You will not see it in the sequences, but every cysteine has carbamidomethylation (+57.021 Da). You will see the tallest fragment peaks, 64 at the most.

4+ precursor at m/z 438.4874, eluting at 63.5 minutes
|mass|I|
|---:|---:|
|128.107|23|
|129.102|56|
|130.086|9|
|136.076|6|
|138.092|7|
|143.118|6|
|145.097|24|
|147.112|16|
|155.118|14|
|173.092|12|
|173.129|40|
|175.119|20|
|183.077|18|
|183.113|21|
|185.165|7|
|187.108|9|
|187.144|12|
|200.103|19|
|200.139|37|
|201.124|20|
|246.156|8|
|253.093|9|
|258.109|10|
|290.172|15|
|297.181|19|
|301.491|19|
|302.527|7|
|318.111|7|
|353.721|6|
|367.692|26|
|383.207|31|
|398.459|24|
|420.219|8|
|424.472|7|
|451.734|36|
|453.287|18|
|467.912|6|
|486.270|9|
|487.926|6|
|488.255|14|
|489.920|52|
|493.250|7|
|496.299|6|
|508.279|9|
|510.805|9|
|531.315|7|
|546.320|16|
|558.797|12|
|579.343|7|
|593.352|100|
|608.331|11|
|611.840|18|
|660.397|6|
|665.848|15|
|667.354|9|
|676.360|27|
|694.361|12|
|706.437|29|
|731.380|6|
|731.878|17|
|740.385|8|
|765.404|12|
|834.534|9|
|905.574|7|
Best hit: VTAQEMADAKLPLHAR [firm]
Share of listed intensity explained: 49% | Backbone bonds with an ion: 13 of 15 | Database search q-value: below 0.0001 | Protein match: NADH dehydrogenase [ubiquinone] 1 beta subcomplex subunit 7 (NEMVEDRAFT_v1g232250, A7RTS0) | Position in protein: 10-25 | Organism: Nematostella vectensis | Measured neutral mass: 1749.920 Da
Ion assignments: y1 175.119; y2 246.156; y4 496.299; y5 593.352; y5++ 297.181; y6 706.437; y6++ 353.721; y7 834.534; y8 905.574; y8++ 453.287; y8+++ 302.527; y9++ 510.805; y10++ 546.320; y11++ 611.840; y12++ 676.360; y13++ 740.385; b2 201.124; y12-H2O++ 667.354; y13-H2O++ 731.380; y13-NH3++ 731.878; b2-H2O 183.113; a2 173.129; TA-CO internal 145.097; TA internal 173.092; AQ internal 200.103; AK internal 200.139; QE internal 258.109; MAD internal 318.111

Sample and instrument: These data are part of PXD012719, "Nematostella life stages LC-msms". Source organism: Nematostella vectensis. For digestion, trypsin was used. Acquisition details: instrument Q Exactive, fragmentation HCD.